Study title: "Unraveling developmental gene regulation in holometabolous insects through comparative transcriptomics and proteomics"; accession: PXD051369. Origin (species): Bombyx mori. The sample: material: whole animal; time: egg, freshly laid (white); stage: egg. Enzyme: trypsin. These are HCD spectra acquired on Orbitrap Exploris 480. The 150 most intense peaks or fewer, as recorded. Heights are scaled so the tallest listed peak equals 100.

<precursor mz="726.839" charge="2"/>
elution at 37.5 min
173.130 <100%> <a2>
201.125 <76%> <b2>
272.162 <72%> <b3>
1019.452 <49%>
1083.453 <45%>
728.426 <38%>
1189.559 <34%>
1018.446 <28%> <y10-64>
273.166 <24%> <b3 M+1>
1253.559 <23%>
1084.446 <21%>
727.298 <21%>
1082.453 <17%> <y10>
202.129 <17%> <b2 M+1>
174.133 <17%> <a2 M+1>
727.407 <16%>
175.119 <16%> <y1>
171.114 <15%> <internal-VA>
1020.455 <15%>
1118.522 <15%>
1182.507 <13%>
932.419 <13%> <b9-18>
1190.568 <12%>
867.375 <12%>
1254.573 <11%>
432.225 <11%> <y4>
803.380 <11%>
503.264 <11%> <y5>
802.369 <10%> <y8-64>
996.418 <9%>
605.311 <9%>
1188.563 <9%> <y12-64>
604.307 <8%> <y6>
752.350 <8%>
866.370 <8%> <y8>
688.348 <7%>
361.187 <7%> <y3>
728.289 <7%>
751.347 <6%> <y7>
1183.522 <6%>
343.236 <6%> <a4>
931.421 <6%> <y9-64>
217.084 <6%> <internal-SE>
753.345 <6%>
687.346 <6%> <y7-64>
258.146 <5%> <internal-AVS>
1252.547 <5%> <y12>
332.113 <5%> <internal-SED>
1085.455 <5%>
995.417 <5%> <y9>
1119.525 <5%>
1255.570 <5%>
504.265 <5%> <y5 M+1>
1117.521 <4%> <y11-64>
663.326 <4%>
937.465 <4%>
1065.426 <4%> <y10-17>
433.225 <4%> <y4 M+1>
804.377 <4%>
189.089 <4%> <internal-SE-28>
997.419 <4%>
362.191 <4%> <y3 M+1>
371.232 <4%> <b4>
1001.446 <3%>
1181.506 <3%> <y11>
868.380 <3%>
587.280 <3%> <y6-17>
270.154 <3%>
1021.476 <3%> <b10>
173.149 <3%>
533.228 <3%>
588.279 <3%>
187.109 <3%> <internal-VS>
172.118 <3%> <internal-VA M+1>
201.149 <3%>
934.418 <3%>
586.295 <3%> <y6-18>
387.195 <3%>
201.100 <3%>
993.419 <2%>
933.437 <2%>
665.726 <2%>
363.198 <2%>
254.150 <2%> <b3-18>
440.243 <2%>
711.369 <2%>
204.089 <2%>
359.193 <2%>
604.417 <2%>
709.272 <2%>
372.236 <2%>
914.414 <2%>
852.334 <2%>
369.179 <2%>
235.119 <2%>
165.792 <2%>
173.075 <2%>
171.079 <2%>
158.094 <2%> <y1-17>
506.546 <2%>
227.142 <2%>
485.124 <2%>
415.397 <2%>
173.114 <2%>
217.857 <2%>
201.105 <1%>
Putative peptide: TVAVSEDM[+15.9949]TAAGER - 0.99
Modified residues: oxidation on M8
Chemical formula: C57H97N17O25S
Calculated monoisotopic mass: 1451.6562 Da
Backbone bonds with an ion: 11 of 13
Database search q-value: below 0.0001
Order taken from the database: T1-V2, G12-E13